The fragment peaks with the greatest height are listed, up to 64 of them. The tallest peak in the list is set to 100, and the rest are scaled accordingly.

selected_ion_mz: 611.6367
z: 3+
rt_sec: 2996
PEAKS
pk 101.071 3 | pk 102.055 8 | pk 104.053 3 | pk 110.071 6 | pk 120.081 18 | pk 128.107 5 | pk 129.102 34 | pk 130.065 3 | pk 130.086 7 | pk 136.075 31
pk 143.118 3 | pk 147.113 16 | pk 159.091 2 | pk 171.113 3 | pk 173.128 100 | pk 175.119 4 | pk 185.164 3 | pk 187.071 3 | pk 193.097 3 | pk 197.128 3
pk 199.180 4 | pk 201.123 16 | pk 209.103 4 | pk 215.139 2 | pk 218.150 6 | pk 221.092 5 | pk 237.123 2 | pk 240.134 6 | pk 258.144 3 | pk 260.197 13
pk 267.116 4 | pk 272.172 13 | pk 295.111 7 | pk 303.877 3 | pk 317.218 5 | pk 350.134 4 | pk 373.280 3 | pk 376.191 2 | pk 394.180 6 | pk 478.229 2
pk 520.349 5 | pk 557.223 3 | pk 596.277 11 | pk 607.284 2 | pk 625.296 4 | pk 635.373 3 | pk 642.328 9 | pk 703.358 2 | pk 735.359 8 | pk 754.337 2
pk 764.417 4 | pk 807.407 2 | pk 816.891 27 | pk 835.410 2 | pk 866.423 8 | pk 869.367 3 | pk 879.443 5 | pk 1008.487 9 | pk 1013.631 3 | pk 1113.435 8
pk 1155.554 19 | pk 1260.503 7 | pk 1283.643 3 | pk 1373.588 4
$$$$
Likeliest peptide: SIYGEKFEDEN(deam)FILK (0.99)
Modified residues: deamidation on N11; Molecular formula: C85H125N17O28; Precursor error: +0.1 ppm; Explained intensity: 70%; Backbone bonds with an ion: 12 of 14; Source protein: Peptidyl-prolyl cis-trans isomerase A (PPIA, P62937); Species: Homo sapiens; Observed mass: 1831.888 Da; Residues the ladder does not order: S1-I2, G4-E5
Labelled peaks: 147.113 = y1, 260.197 = y2, 373.280 = y3, 520.349 = y4, 635.373 = y5, 764.417 = y6, 879.443 = y7, 1008.487 = y8, 1155.554 = y9, 1283.643 = y10, 642.328 = y10++, 735.359 = y12++, 816.891 = y13++, 201.123 = b2, 129.102 = y1-H2O, 130.086 = y1-NH3, 807.407 = b7-H2O, 173.128 = a2, 187.071 = GE internal, 193.097 = YG-CO internal, 221.092 = YG internal, 240.134 = EK-H2O internal, 258.144 = EK internal, 350.134 = YGE internal, 478.229 = YGEK internal, 102.055 = imm. E, 120.081 = imm. F, 136.075 = imm. Y

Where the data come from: The sample material stems from Homo sapiens. Experimental condition: material: right atrium biopsy; clinical group: mitral valve regurgitation; fraction: 2. The peptides come from proteins digested with trypsin. Instrument and fragmentation method: Q Exactive, HCD.